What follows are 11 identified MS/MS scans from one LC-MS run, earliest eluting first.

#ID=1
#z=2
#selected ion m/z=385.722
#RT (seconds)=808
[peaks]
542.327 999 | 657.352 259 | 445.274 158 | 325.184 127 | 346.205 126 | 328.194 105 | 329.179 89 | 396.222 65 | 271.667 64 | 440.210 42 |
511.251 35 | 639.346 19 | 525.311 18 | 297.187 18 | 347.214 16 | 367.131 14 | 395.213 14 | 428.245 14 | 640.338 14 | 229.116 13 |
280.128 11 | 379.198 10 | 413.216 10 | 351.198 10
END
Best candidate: LDPVQAK
Chance of being right: 98%
Fragment annotation:
229.116 b2
271.667 y5^2
325.184 PVQ internal
328.194 y3-H2O
329.179 y6^2
346.205 y3
396.222 PVQA internal
428.245 y4-NH3
440.210 DPVQ internal
445.274 y4
542.327 y5
639.346 y6-H2O
657.352 y6

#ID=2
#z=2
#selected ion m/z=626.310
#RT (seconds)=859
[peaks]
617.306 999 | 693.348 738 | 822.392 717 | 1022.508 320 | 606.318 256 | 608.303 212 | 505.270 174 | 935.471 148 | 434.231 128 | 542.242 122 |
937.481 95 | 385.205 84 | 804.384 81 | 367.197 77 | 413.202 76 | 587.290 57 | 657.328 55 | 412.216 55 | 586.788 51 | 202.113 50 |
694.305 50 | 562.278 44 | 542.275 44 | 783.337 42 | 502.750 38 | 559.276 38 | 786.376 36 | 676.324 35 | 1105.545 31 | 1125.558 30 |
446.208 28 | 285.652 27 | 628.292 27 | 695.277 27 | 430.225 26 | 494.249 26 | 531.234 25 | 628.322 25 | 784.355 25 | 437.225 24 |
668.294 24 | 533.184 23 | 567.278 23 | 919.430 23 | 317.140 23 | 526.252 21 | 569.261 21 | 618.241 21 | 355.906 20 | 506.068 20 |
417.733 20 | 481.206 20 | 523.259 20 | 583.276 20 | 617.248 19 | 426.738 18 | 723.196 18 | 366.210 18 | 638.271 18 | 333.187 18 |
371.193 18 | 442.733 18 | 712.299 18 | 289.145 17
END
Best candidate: QTSLESTATASR
Chance of being right: 99%
Fragment annotation:
289.145 a3
317.140 b3
333.187 y3
412.216 b4-H2O
413.202 b4-NH3
430.225 b4
434.231 y4
502.750 y10-H2O^2
505.270 y5
542.242 b5-NH3
559.276 b5
562.278 y11^2
606.318 y6
617.306 parent-H2O^2
628.292 b6-H2O
676.324 y7-NH3
693.348 y7
804.384 y8-H2O
822.392 y8
919.430 b9
935.471 y9
1022.508 y10
1105.545 y11-H2O

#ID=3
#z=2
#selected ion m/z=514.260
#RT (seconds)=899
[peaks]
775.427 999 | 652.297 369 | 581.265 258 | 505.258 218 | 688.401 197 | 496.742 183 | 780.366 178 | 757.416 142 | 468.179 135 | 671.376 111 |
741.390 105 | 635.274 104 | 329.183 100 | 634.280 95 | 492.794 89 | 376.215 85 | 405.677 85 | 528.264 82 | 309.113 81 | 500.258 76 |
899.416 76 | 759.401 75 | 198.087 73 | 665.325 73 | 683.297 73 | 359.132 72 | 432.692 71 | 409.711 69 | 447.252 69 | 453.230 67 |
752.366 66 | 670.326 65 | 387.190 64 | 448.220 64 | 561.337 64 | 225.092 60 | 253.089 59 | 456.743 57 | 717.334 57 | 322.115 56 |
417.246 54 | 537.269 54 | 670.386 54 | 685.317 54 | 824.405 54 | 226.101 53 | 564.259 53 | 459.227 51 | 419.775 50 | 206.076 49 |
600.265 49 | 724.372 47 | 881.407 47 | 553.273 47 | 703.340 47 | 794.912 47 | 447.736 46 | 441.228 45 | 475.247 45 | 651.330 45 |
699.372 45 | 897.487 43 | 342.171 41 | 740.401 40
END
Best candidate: DHSQIAQTK
Chance of being right: 99%
Fragment annotation:
225.092 a2
253.089 b2
322.115 b3-H2O
376.215 y3
432.692 b8-NH3^2
447.252 y4
447.736 y8-H2O^2
456.743 y8^2
468.179 b4
505.258 parent-H2O^2
581.265 b5
634.280 b6-H2O
635.274 b6-NH3
652.297 b6
670.386 y6-H2O
671.376 y6-NH3
688.401 y6
752.366 a7
757.416 y7-H2O
775.427 y7
780.366 b7
881.407 b8

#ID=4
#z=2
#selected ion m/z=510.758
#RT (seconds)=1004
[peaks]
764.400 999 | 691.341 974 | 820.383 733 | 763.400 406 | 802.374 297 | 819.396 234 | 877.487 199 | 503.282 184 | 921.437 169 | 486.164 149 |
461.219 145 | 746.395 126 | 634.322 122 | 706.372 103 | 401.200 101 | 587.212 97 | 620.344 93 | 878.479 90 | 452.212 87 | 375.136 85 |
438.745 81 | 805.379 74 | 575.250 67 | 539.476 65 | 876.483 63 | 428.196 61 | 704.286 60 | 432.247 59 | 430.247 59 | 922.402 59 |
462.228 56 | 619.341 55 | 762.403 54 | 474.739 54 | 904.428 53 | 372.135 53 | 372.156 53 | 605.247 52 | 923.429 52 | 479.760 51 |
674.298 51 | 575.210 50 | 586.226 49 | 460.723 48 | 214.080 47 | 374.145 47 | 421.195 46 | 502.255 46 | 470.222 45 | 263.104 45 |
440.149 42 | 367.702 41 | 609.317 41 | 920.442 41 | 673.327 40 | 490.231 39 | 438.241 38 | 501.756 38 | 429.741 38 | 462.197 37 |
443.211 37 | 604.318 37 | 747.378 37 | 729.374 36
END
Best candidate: VTQ[+0.9840]GMADVAK
Chance of being right: 90%
Fragment annotation:
432.247 y4
452.212 y9-H2O^2
461.219 y9^2
501.756 parent-H2O^2
502.255 parent-H2O^2 iso1
503.282 y5
634.322 y6
673.327 y7-H2O
691.341 y7
704.286 b7
802.374 y8-H2O
820.383 y8
921.437 y9

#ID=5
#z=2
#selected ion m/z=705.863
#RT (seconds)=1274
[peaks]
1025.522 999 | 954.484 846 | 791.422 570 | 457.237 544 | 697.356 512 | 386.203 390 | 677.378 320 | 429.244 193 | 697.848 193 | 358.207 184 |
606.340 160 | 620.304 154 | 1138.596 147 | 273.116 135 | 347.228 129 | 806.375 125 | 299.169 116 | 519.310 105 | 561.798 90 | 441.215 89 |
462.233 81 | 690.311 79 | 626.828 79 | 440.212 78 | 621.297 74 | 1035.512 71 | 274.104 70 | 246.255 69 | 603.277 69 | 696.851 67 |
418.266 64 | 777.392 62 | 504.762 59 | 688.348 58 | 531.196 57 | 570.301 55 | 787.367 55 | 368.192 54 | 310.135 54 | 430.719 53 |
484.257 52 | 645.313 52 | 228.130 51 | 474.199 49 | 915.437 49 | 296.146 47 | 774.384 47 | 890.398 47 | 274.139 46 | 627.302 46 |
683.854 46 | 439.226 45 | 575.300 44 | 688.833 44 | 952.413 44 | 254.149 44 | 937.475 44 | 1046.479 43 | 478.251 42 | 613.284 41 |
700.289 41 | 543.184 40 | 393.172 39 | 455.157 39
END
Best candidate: SANIAYNASTATVK
Chance of being right: 99%
Fragment annotation:
273.116 b3
274.139 TAT internal
299.169 ANI internal
347.228 y3
358.207 a4
368.192 b4-H2O
386.203 b4
418.266 y4
429.244 a5
439.226 b5-H2O
440.212 b5-NH3
457.237 b5
462.233 NIAY internal
519.310 y5
603.277 b6-NH3
606.340 y6
620.304 b6
626.828 y12^2
677.378 y7
696.851 parent-H2O^2
697.356 parent-NH3^2
774.384 y8-NH3
787.367 b8-H2O
791.422 y8
954.484 y9
1025.522 y10
1046.479 b11-H2O
1138.596 y11

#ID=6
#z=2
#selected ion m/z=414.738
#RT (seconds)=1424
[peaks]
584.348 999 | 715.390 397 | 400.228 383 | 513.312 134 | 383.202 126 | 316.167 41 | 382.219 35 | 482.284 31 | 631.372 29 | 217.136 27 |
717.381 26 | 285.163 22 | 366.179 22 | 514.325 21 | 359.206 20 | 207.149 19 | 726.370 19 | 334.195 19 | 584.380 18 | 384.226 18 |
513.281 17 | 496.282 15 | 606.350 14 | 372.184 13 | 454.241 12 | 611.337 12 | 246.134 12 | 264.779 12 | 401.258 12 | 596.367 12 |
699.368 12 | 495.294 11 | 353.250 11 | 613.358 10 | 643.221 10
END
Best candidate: LMAIPQR
Chance of being right: 99%
Fragment annotation:
217.136 a2
285.163 y2-H2O
316.167 b3
382.219 y3-H2O
383.202 y3-NH3
400.228 y3
496.282 y4-NH3
513.312 y4
584.348 y5
715.390 y6

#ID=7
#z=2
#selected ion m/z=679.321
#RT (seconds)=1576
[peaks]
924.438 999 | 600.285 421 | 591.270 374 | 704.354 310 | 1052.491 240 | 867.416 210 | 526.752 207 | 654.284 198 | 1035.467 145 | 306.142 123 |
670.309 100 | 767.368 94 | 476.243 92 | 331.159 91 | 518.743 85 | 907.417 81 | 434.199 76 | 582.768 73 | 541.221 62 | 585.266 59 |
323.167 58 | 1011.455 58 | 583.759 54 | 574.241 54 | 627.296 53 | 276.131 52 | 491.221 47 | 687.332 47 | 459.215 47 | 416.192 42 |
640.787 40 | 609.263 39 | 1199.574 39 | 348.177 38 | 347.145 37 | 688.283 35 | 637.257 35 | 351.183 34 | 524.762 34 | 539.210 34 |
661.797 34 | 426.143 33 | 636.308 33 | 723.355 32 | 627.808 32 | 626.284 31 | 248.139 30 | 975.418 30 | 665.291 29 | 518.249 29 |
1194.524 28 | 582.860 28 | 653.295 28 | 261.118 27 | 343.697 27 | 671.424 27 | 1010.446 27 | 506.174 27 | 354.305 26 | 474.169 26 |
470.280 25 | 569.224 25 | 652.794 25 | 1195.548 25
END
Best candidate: SAFQGYLDQSNK
Chance of being right: 99%
Fragment annotation:
248.139 FQ-CO internal
276.131 FQ internal
306.142 b3
331.159 y3-NH3
416.192 b4-H2O
434.199 b4
459.215 y4-NH3
476.243 y4
491.221 b5
526.752 y9^2
574.241 y5-NH3
591.270 y5
600.285 y10^2
637.257 b6-NH3
654.284 b6
670.309 parent-H2O^2
687.332 y6-NH3
704.354 y6
767.368 b7
867.416 y7
907.417 y8-NH3
924.438 y8
1010.446 b9
1035.467 y9-NH3
1052.491 y9

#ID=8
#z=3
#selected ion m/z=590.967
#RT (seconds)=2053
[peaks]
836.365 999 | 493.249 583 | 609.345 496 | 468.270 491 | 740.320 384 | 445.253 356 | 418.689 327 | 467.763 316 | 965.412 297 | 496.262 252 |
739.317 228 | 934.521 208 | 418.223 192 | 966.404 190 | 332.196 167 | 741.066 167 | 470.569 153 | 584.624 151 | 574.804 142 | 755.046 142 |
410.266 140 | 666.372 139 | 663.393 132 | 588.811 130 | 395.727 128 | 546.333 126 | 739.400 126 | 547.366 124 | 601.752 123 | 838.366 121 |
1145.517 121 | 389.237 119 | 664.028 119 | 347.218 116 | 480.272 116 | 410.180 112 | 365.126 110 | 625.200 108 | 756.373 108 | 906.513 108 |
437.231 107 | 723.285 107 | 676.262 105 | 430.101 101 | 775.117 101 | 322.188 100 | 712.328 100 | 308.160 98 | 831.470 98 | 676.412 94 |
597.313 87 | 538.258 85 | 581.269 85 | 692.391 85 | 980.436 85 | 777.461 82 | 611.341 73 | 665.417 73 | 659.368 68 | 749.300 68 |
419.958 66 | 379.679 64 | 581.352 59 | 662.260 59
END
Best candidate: MKVHIPVEPDMGNFR with an M+1 precursor
Chance of being right: 99%
Fragment annotation:
322.188 y2
410.180 y7-NH3^2
418.689 y7^2
467.763 b8^2
468.270 a4
493.249 y4
496.262 b4
581.269 y10^2
584.624 parent-H2O^3
609.345 b5
662.260 PDMGNF internal
739.317 y6
740.320 y6 iso1
836.365 y7
934.521 b8
965.412 y8

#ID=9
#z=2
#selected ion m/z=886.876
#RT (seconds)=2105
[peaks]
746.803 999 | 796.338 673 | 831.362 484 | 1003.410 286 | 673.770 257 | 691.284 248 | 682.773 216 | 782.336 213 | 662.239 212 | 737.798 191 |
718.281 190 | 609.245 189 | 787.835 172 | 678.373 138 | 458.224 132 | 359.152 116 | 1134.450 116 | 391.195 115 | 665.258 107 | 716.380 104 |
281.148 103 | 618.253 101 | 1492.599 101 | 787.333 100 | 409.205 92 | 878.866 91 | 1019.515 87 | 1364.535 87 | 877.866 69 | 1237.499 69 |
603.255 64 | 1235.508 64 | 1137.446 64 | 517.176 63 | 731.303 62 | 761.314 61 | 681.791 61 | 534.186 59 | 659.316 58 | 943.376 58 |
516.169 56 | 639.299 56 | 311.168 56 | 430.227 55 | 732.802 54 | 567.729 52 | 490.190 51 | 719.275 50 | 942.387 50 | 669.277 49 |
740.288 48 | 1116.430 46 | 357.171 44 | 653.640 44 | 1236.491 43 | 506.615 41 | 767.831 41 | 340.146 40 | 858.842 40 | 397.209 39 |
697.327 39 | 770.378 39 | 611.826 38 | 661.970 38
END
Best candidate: RAEMDDIGDMTEQVY
Chance of being right: 99%
Fragment annotation:
281.148 y2
359.152 TEQ internal
391.195 y3-H2O
409.205 y3
458.224 TEQV internal
567.729 b10^2
603.255 b5
609.245 b11-H2O^2
618.253 b11^2
639.299 y5
673.770 b12-H2O^2
682.773 b12^2
718.281 b6
737.798 b13-H2O^2
746.803 b13^2
787.333 b14-H2O^2
787.835 b14-H2O^2 iso1
796.338 b14^2
831.362 b7
877.866 parent-H2O^2
942.387 y8
1003.410 b9
1116.430 b10-H2O
1134.450 b10
1235.508 b11
1364.535 b12
1492.599 b13

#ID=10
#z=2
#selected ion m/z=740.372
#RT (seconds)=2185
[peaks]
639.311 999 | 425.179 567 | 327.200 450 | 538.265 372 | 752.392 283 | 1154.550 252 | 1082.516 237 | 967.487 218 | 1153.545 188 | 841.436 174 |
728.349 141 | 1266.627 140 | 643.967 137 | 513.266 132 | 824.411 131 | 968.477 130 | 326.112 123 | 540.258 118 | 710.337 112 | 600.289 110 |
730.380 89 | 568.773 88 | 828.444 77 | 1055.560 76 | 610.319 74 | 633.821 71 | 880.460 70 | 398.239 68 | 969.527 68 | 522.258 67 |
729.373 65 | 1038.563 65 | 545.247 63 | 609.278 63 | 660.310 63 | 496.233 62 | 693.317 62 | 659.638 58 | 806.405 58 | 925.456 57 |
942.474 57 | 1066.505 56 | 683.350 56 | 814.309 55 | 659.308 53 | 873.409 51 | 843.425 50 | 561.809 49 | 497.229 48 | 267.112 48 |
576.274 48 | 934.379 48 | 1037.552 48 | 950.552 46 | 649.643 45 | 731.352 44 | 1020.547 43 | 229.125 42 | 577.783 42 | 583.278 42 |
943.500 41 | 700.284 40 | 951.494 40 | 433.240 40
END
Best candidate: NVLADSQLTIVC[+47.9847]R
Chance of being right: 90%
Fragment annotation:
326.112 y2
327.200 b3
398.239 b4
425.179 y3
496.233 b5-NH3
513.266 b5
538.265 y4
568.773 y10-NH3^2
583.278 b6-NH3
600.289 b6
633.821 y11^2
639.311 y5
683.350 y12^2
710.337 b7-H2O
728.349 b7
752.392 y6
824.411 b8-NH3
841.436 b8
880.460 y7
925.456 b9-NH3
942.474 b9
967.487 y8
1037.552 b10-H2O
1038.563 b10-NH3
1055.560 b10
1082.516 y9
1153.545 y10
1154.550 y10 iso1
1266.627 y11

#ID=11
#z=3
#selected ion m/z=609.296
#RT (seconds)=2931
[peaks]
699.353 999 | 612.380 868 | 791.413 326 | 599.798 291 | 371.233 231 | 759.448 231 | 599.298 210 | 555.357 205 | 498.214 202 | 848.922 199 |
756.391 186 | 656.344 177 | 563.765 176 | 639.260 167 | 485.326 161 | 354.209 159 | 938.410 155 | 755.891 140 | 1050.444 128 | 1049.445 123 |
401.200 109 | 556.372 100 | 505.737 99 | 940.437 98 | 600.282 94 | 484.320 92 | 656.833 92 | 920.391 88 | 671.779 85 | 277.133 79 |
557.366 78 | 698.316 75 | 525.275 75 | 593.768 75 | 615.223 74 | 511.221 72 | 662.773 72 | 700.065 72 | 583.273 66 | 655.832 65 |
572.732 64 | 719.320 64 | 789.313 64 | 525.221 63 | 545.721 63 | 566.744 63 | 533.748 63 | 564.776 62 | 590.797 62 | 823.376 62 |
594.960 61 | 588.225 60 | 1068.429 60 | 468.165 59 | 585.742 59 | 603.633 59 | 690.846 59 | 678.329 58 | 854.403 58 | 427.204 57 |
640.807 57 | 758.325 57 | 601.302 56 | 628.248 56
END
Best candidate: EDAISLATDEFGALPVR plus a sodium ion in place of a proton (+21.982 Da), site not determined
Chance of being right: 90%
Fragment annotation:
354.209 y3-NH3
371.233 y3
484.320 y4
498.214 b5-H2O
555.357 y5
563.765 y10^2
599.298 y11^2
599.798 y11^2 iso1
603.633 parent-NH3^3
612.380 y6
655.832 y12^2
690.846 y13-NH3^2
699.353 y13^2
755.891 y14^2
756.391 y14^2 iso1
759.448 y7
791.413 y15^2
848.922 y16^2
920.391 b9-H2O
938.410 b9
1049.445 b10-H2O
1050.444 b10-H2O iso1

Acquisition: In terms of species, the sample is from Mycobacterium phage Bxb1. Pelleted phage particles lysed in 5% SDS/TEAB, S-trap trypsin digestion, desalting; nanoElute 2 with Aurora C18 column, 60 min gradient, timsTOF Pro 2 DDA-PASEF. The proteins underwent trypsin digestion. Measurements were performed with timsTOF Pro 2 as the instrument.